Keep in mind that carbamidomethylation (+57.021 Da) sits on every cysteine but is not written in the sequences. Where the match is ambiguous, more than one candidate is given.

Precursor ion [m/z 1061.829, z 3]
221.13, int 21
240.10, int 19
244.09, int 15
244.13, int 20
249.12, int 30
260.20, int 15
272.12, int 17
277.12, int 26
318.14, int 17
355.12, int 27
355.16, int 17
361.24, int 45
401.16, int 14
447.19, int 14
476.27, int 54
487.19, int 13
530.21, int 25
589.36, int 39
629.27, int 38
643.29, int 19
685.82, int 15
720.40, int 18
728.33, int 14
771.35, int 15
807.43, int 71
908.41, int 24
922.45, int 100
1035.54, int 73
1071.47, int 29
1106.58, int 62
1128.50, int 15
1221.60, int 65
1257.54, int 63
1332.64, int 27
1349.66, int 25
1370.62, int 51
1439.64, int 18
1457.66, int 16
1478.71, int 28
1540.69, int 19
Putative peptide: N[Deamidated]GVEEIQHYGELSTFEQDALDSMLDTLK (confidence 0.98)
Mods: deamidation on N1; Molecular formula: C137H211N33O52S; Explained intensity: 92%; Cleavages seen: 23 of 27; Organism: Aliivibrio salmonicida; Precursor neutral mass: 3182.465 Da
Ions assigned: 922.45 y8; 1035.54 y9; 807.43 y7; 1221.60 y11; 1257.54 b11; 1106.58 y10; 476.27 y4; 1370.62 b12; 361.24 y3; 589.36 y5; 629.27 b11^2; 249.12 int TF; 1071.47 b9; 1478.71 y13; 1332.64 y12-NH3; 277.12 int FE; 530.21 b5; 1349.66 y12; 908.41 b8; 221.13 int TF-CO; 244.13 a3; 643.29 b6; 1540.69 b14-H2O; 1439.64 b13-H2O; 720.40 y6; 272.12 b3; 1457.66 b13; 260.20 y2; 685.82 b12^2; 1128.50 b10; 244.09 int QD; 771.35 b7; 447.19 int LDSM; 401.16 b4; 487.19 int HYGE

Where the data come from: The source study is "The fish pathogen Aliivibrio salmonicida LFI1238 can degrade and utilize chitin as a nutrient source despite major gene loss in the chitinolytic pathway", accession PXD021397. Sample organism: Aliivibrio salmonicida LFI1238. Experimental condition: strain: LFI1238; medium: minimal medium with 1% beta-chitin as sole carbon source; time: mid-exponential phase. The protein sample was treated with trypsin for digestion. Instrument: Q Exactive, HCD.